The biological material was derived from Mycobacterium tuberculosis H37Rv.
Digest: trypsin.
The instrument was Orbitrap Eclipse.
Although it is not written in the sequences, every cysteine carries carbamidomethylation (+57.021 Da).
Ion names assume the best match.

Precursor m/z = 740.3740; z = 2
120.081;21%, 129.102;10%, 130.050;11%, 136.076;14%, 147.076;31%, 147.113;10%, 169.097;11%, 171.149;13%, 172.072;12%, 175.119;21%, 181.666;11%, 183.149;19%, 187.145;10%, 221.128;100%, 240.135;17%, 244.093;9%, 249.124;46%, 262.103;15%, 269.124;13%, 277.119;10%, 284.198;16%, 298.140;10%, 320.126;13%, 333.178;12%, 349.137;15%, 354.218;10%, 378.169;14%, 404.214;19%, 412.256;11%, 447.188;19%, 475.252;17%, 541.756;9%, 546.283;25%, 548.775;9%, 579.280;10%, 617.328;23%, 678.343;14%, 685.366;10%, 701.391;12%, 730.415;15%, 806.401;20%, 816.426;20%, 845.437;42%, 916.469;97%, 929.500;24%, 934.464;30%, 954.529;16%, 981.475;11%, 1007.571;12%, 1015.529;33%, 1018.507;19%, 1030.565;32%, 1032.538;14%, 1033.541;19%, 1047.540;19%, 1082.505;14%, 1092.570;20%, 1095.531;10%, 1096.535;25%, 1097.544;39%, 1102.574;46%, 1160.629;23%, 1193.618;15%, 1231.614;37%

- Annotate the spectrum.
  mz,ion
147.113,y1 +K
333.178,y3 +GE
404.214,y4 +A
475.252,y5 +A
546.283,y6 +A
617.328,y7 +A
730.415,y8 +L
845.437,y9 +D
916.469,y10 +A
1015.529,y11 +V
1102.574,y12 +S
1231.614,y13 +E
249.124,b2 +TF
378.169,b3 +E
934.464,b9
129.102,y1-H2O
447.188,b4-H2O
221.128,a2
277.119,int(FE)
120.081,immonium F

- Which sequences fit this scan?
  - TFESVADLAAAAGEK (prob. 0.99)